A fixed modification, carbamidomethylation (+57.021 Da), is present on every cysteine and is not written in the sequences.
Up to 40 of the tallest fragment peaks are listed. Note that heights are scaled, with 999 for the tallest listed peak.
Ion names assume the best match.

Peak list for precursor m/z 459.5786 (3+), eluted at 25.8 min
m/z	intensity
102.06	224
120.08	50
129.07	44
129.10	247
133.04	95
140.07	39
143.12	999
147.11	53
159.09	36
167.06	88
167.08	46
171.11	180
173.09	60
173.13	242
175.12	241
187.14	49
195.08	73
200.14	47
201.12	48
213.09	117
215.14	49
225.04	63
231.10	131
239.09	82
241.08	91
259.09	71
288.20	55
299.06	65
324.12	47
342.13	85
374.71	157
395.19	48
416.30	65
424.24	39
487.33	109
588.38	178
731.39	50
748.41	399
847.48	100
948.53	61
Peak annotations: 175.12 y1 +R; 288.20 y2 +L; 416.30 y3 +K; 487.33 y4 +A; 588.38 y5 +T; 748.41 y6 +C; 374.71 y6 2+; 847.48 y7 +V; 424.24 y7 2+; 948.53 y8 +T; 171.11 b2 +GL; 200.14 y3-NH3 2+; 731.39 y6-NH3; 143.12 a2; 173.09 internal-TA; 173.13 internal-TV-CO; 201.12 internal-TV; 213.09 internal-ET-H2O; 231.10 internal-ET; 241.08 internal-EE-H2O; 259.09 internal-EE; 102.06 immonium E; 133.04 immonium C(cam)
Best hit: GLEETVCTAKLR
P(correct): 0.99
Other candidates: n/a
Formula: C57H101N17O20S; Explained intensity: 76%; Bonds covered: 9 of 11; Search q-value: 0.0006; Precursor neutral mass: 1375.714 Da; Order not fixed by the main ion series: G1-L2

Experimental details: Enzyme used for proteolysis: trypsin. The spectra were recorded with HCD fragmentation.